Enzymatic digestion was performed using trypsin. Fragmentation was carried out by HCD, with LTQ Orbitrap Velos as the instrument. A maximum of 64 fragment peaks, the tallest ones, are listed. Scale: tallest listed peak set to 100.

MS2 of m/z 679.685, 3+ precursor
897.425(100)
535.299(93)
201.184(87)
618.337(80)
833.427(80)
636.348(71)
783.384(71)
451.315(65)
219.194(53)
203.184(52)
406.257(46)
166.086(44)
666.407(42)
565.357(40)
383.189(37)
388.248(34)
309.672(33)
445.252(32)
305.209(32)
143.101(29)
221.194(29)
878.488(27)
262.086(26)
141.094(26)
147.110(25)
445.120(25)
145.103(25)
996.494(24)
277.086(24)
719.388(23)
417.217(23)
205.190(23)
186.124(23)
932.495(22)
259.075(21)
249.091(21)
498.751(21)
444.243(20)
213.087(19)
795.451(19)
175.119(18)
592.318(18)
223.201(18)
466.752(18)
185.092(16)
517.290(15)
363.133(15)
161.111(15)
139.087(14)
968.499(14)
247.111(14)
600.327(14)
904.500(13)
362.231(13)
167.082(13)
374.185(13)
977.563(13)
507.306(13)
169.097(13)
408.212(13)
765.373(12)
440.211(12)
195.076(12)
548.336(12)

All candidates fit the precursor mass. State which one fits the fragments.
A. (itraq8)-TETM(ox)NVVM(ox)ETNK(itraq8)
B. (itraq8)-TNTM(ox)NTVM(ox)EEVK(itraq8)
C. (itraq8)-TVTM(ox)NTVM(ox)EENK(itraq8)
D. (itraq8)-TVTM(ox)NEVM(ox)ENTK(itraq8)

A, i.e. (itraq8)-TETM(ox)NVVM(ox)ETNK(itraq8). Matched fragment ions of the b and y series: 10 for A, 2 for B, 5 for C and 5 for D.

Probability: 99%
Assigned peaks:
305.21: tag ion
363.13: internal TM(ox)N
406.26: b1
451.32: y1
507.31: a2
517.29: b2-H2O
535.30: b2
548.34: y2-NH3
565.36: y2
618.34: b3-H2O
636.35: b3
666.41: y3
719.39: b4-CH4SO
765.37: b4-H2O
783.38: b4
795.45: y4
833.43: b5-CH4SO
878.49: y5-CH4SO
897.43: b5
932.50: b6-CH4SO
968.50: a6
977.56: y6-CH4SO
996.49: b6